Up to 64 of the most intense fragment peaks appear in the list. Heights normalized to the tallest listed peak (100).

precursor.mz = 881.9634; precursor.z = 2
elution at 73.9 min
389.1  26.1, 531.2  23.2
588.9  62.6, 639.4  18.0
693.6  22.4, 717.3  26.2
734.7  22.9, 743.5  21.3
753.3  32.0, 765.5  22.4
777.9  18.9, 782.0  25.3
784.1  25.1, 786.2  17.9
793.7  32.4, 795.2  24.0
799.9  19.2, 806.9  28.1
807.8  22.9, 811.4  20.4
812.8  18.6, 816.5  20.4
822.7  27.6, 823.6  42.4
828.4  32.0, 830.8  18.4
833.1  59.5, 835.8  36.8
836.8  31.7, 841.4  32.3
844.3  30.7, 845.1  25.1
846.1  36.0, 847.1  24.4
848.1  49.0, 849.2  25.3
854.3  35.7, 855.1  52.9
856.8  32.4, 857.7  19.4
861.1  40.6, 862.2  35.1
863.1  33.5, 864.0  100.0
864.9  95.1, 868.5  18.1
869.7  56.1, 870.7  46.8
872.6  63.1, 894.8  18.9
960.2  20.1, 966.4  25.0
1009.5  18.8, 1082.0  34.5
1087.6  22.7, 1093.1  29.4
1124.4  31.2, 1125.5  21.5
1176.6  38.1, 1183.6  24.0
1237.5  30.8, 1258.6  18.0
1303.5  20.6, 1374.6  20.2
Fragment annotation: [(389.1, "y3"), (531.2, "y5"), (765.5, "y7"), (1009.5, "y9"), (1124.4, "y10"), (1237.5, "y11"), (639.4, "b6"), (1303.5, "b12"), (1374.6, "b13"), (1125.5, "y10 isotope")]
Possible identities:
1. VAEILLDEDSFAATIR | 0.90
PTMs: none
Bond coverage: 7 of 15
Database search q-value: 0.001
Precursor neutral mass: 1761.912 Da
Residues whose order the peaks leave open: V1-L5, E8-D9, S10-F11, T14-R16

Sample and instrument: Proteins were cut into peptides with trypsin. Spectra were acquired by CID fragmentation. MS2 resolution: low (0.5 m/z tolerance).